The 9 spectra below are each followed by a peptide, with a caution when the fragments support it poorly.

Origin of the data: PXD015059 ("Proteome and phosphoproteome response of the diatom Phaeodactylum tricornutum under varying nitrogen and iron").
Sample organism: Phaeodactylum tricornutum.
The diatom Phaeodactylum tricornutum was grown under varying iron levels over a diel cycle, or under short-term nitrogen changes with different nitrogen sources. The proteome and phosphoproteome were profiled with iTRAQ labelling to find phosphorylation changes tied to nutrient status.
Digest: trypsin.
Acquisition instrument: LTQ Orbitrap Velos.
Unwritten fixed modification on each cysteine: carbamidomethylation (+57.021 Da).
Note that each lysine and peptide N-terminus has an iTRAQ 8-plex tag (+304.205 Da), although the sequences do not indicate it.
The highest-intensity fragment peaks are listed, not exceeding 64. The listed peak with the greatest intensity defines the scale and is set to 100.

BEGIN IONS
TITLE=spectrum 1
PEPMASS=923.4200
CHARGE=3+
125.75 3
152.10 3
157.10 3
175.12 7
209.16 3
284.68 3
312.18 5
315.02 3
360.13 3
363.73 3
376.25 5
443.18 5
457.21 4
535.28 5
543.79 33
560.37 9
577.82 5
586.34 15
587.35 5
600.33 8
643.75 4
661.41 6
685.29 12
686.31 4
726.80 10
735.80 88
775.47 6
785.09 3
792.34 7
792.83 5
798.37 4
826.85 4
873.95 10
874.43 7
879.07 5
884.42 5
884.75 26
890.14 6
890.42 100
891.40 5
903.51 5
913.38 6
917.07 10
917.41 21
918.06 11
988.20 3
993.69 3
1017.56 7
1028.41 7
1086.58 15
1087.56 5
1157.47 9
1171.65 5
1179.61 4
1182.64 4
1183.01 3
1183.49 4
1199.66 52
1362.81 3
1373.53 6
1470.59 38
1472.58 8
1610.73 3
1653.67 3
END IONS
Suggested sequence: AALTNQNS[Phospho]LPSEEDDIEDEHR via the M+1 peak
P(correct): 0.99
Mods: phosphorylation on S8; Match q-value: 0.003; Observed mass: 2767.238 Da (M+1 peak)
Peak labels: 175.12 = y1, 312.18 = y2, 685.29 = y5, 798.37 = y6, 913.38 = y7, 457.21 = y7^2, 1028.41 = y8, 1157.47 = y9, 643.75 = y10^2, 1373.53 = y11, 1470.59 = y12, 735.80 = y12^2, 792.34 = y13^2, 376.25 = b1, 560.37 = b3, 661.41 = b4, 775.47 = b5, 903.51 = b6, 1017.56 = b7, 726.80 = y12-H2O^2, 826.85 = y14-H3PO4^2, 1086.58 = b8-H3PO4, 1199.66 = b9-H3PO4, 890.42 = p-H3PO4^3, 917.07 = p-H2O^3, 917.41 = p-NH3^3, 443.18 = int PSEE

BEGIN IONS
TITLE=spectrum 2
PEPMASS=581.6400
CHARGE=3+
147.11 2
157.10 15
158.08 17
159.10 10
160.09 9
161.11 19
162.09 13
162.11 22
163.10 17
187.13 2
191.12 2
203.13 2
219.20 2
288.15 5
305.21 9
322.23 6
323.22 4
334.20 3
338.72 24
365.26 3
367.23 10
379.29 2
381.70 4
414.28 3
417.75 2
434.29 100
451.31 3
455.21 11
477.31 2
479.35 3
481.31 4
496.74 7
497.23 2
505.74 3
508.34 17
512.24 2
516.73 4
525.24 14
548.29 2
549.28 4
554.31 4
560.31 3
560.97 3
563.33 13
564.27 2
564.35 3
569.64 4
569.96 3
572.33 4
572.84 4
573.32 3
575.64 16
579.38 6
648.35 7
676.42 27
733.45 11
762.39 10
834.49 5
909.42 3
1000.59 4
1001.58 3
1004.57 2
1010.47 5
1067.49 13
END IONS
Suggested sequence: DEVNM[Oxidation]TGPAGK
P(correct): 0.99
Mods: oxidation on M5; Mass error: -8.5 ppm; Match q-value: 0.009; Observed mass: 1741.898 Da; Specificity: one end was not made by the enzyme
Peak labels: 451.31 = y1, 508.34 = y2, 579.38 = y3, 676.42 = y4, 338.72 = y4^2, 733.45 = y5, 367.23 = y5^2, 834.49 = y6, 417.75 = y6^2, 548.29 = y8^2, 549.28 = b2, 648.35 = b3, 762.39 = b4, 909.42 = b5, 1010.47 = b6, 1067.49 = b7, 434.29 = y1-NH3, 560.31 = p-CH4SO^3, 575.64 = p-H2O^3, 305.21 = whole tag

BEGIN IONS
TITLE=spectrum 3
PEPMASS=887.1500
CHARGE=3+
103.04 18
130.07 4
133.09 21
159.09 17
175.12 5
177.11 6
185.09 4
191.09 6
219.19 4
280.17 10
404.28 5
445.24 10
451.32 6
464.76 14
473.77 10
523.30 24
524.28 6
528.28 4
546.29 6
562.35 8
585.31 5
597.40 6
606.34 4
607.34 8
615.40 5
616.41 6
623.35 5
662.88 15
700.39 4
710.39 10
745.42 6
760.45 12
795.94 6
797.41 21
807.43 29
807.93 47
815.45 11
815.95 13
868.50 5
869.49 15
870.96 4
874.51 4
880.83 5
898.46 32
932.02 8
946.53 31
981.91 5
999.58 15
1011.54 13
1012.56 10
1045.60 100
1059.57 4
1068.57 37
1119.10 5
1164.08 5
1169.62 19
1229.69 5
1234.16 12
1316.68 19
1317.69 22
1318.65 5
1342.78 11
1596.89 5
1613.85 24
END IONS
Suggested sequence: VSAPTWVPSIFTGITSSVTTFR via the M+1 peak
P(correct): 0.99
Mods: only the fixed ones; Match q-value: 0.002; Observed mass: 2658.428 Da (M+1 peak)
Peak labels: 175.12 = y1, 524.28 = y4, 623.35 = y5, 710.39 = y6, 797.41 = y7, 898.46 = y8, 1011.54 = y9, 1068.57 = y10, 1169.62 = y11, 585.31 = y11^2, 1316.68 = y12, 1613.85 = y15, 807.43 = y15^2, 404.28 = b1, 562.35 = b3, 760.45 = b5, 946.53 = b6, 1045.60 = b7, 1229.69 = b9, 1342.78 = b10, 880.83 = p-H2O^3, 185.09 = int PS, 445.24 = int PSIF, 546.29 = int PSIFT, 159.09 = imm. W, 807.93 = y15^2 iso1, 1317.69 = y12 iso1

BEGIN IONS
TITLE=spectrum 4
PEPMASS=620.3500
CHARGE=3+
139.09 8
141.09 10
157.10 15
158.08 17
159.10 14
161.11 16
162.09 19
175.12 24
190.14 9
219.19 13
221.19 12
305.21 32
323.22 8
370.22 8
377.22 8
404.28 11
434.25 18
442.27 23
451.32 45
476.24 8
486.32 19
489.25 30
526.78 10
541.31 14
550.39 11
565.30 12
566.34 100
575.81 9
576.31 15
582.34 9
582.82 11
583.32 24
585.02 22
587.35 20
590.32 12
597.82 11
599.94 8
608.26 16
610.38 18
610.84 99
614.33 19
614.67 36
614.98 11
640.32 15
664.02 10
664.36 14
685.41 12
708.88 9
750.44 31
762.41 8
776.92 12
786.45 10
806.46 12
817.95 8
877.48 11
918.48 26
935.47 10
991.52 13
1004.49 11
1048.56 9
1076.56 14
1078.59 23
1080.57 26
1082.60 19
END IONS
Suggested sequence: HPSLQNAQIINYR via the M+1 peak
P(correct): 0.75
Observed mass: 1858.028 Da (M+1 peak)
Peak labels: 175.12 = y1, 565.30 = y4, 806.46 = y6, 877.48 = y7, 991.52 = y8, 708.88 = y12^2, 442.27 = b1, 370.22 = b4^2, 434.25 = b5^2, 614.33 = p-NH3^3

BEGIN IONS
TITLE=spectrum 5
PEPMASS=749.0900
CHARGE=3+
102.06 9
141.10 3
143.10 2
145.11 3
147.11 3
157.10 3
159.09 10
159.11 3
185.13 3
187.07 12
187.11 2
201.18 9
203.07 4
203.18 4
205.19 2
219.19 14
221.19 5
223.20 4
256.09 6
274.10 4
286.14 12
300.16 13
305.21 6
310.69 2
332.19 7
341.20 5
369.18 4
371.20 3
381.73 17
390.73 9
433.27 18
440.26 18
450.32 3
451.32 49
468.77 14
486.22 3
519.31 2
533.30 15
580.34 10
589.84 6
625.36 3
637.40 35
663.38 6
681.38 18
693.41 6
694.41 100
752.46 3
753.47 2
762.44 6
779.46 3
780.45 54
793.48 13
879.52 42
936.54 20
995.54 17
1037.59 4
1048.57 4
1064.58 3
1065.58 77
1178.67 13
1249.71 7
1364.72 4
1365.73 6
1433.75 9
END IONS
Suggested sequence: QFTVVGELADSVGWK via the M+1 peak
P(correct): 0.99
Mods: only the fixed ones; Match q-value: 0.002; Observed mass: 2244.248 Da (M+1 peak)
Peak labels: 451.32 = y1, 637.40 = y2, 694.41 = y3, 793.48 = y4, 995.54 = y6, 1365.73 = y10, 433.27 = b1, 580.34 = b2, 681.38 = b3, 780.45 = b4, 879.52 = b5, 936.54 = b6, 1065.58 = b7, 1178.67 = b8, 1249.71 = b9, 1364.72 = b10, 310.69 = y2-NH3^2, 663.38 = b3-H2O, 762.44 = b4-H2O, 1433.75 = b11-H2O, 752.46 = a4, 1037.59 = a7, 157.10 = int VG, 159.11 = int SV-CO, 185.13 = int LA, 187.07 = int GE, 187.11 = int SV, 203.07 = int DS, 256.09 = int ADS-H2O, 274.10 = int ADS, 286.14 = int VGE, 300.16 = int GEL, 102.06 = imm. E, 159.09 = imm. W, 305.21 = whole tag

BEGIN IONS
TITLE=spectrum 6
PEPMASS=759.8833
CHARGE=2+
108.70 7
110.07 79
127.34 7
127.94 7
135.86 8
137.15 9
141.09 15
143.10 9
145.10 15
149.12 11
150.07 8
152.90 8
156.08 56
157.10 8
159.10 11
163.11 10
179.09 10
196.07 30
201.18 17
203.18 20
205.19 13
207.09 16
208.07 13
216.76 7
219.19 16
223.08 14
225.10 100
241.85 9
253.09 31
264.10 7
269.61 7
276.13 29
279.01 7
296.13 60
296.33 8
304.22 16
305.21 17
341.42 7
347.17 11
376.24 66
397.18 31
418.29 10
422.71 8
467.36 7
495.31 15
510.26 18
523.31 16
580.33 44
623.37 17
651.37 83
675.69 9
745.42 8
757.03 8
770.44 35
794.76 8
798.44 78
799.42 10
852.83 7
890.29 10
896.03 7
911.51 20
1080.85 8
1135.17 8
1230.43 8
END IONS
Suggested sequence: AFGAFILTAS[Phospho]H
P(correct): 0.90
Competing matches: AFGAFILT[Phospho]ASH, probability 0.05
The site of the modification is ambiguous.
Mods: phosphorylation on S10; Mass error: -4.3 ppm; Observed mass: 1517.752 Da; Specificity: one end was not made by the enzyme
Peak labels under the best match: 156.08 = y1, 376.24 = b1, 523.31 = b2, 580.33 = b3, 651.37 = b4, 798.44 = b5, 911.51 = b6, 225.10 = y2-H3PO4, 296.13 = y3-H3PO4, 397.18 = y4-H3PO4, 510.26 = y5-H3PO4, 495.31 = a2, 623.37 = a4, 770.44 = a5, 276.13 = int FGA, 110.07 = imm. H

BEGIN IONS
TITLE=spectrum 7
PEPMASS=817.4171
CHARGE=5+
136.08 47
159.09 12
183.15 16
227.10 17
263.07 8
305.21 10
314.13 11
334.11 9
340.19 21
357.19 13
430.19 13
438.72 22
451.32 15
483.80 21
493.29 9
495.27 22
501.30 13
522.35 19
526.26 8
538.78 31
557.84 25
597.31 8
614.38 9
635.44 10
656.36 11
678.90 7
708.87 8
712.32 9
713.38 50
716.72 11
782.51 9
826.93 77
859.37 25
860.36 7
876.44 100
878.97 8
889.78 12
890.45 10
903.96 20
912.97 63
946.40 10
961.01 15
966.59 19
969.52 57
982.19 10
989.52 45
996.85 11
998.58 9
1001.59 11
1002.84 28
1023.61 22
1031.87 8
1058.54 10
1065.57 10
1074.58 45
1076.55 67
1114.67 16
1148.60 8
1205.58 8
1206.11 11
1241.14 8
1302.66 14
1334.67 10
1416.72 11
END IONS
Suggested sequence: STYGYLSPELWADM[Oxidation]PLLATPYQEHTDFLAK via the M+1 peak
P(correct): 0.95
Competing matches: STYGYLSPELW[Oxidation]ADMPLLATPYQEHTDFLAK via the M+1 peak, probability 0.05
The site of the modification is ambiguous.
Mods: oxidation on M14; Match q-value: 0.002; Observed mass: 4082.049 Da (M+1 peak)
Peak labels under the best match: 451.32 = y1, 522.35 = y2, 635.44 = y3, 782.51 = y4, 998.58 = y6, 826.93 = y11^2, 912.97 = y13^2, 969.52 = y14^2, 1074.58 = y16^2, 716.72 = y16^3, 1241.14 = y19^2, 889.78 = y20^3, 1002.84 = y23^3, 493.29 = b2, 656.36 = b3, 713.38 = b4, 876.44 = b5, 989.52 = b6, 1076.55 = b7, 1302.66 = b9, 903.96 = y13-H2O^2, 961.01 = y14-NH3^2, 1065.57 = y16-H2O^2, 1058.54 = b7-H2O, 227.10 = int PE, 263.07 = int DM[Oxidation], 314.13 = int SPE, 340.19 = int PEL, 526.26 = int PELW, 136.08 = imm. Y, 159.09 = imm. W

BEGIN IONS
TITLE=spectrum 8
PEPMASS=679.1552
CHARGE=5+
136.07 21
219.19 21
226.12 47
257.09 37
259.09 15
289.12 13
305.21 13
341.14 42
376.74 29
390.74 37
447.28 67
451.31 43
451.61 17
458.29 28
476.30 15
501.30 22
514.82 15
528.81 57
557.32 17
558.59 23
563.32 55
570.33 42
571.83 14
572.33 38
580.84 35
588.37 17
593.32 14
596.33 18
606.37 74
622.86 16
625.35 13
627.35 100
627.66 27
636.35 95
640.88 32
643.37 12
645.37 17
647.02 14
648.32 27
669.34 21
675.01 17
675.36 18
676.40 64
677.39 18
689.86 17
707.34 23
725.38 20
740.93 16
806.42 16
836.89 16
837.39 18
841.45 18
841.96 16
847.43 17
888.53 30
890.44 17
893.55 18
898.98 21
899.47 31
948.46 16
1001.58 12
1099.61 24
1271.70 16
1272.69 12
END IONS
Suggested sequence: QHPLLYSQPQDSNEAS[Phospho]PLLATQHK via the M+1 peak
P(correct): 0.95
Mods: phosphorylation on S16; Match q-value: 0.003; Observed mass: 3390.740 Da (M+1 peak)
Peak labels: 451.31 = y1, 588.37 = y2, 888.53 = y5, 501.30 = y6^2, 606.37 = y8^2, 689.86 = y9^2, 725.38 = y10^2, 890.44 = y13^2, 707.34 = y16^3, 570.33 = b2, 390.74 = b4^2, 893.55 = b5, 447.28 = b5^2, 528.81 = b6^2, 572.33 = b7^2, 1271.70 = b8, 636.35 = b8^2, 806.42 = b11^2, 640.88 = y9-H3PO4^2, 676.40 = y10-H3PO4^2, 740.93 = y11-H3PO4^2, 841.45 = y13-H3PO4^2, 898.98 = y14-H3PO4^2, 563.32 = b7-H2O^2, 627.35 = b8-H2O^2, 675.36 = p-H2O^5, 226.12 = int QP, 341.14 = int PQD, 136.07 = imm. Y, 899.47 = y14-H3PO4^2 iso1

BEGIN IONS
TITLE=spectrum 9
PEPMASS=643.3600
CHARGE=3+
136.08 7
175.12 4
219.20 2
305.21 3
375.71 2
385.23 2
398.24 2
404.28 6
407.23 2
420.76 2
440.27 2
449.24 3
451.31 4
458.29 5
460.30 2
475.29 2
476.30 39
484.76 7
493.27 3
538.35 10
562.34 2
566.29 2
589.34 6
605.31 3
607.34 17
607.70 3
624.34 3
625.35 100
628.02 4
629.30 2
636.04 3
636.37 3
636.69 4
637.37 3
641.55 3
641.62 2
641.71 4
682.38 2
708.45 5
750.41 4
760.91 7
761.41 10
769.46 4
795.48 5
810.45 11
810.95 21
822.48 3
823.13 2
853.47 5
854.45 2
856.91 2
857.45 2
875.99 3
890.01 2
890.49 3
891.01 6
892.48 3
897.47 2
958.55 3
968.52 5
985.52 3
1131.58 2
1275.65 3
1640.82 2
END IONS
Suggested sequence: QIGM[Oxidation]FAYSGLSK via the M+2 peak
P(correct): 0.90
Mods: oxidation on M4; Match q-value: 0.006; Observed mass: 1927.058 Da (M+2 peak)
Peak labels: 451.31 = y1, 538.35 = y2, 708.45 = y4, 795.48 = y5, 398.24 = y5^2, 958.55 = y6, 750.41 = b4, 897.47 = b5, 968.52 = b6, 1131.58 = b7, 1275.65 = b9, 636.69 = p-H2O^3, 136.08 = imm. Y, 305.21 = whole tag